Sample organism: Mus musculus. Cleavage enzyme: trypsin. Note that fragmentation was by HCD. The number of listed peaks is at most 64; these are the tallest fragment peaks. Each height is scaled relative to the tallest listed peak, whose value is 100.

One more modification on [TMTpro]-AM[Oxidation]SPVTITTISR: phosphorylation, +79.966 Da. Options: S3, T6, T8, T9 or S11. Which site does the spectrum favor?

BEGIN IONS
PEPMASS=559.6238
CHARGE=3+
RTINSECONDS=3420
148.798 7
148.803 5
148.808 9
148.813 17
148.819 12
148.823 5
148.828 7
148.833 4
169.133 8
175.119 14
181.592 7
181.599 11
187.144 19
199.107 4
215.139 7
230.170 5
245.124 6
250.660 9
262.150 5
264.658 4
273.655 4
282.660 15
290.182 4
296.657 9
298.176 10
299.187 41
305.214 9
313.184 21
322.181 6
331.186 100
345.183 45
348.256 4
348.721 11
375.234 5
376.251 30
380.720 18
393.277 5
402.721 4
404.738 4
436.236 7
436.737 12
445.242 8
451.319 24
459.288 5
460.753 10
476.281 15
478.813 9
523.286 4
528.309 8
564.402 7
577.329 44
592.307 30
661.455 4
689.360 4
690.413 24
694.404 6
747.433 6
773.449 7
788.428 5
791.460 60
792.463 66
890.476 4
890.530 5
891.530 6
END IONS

Modification site S3, peptide [TMTpro]-AM[Oxidation]S[Phospho]PVTITTISR. S3, not T6, is consistent with y7 at 791.460 and y8 at 890.530. Agreement with y5 at 577.329, y6 at 690.413 and y7 at 791.460 is found for S3 but not for T8. The ions y5 at 577.329, y6 at 690.413 and y7 at 791.460 fit S3 and not T9.

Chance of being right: 99%
Explained peaks:
| m/z | ion |
|---|---|
| 175.119 | y1 |
| 245.124 | y2-NH3 |
| 262.150 | y2 |
| 298.176 | PVT internal |
| 305.214 | cleaved tag |
| 348.256 | a1 |
| 375.234 | y3 |
| 376.251 | b1 |
| 459.288 | b2-CH4SO |
| 476.281 | y4 |
| 523.286 | b2 |
| 577.329 | y5 |
| 592.307 | b3-H3PO4 |
| 689.360 | b4-H3PO4 |
| 690.413 | y6 |
| 773.449 | y7-H2O |
| 788.428 | b5-H3PO4 |
| 791.460 | y7 |
| 890.530 | y8 |
| 891.530 | y8 isotope |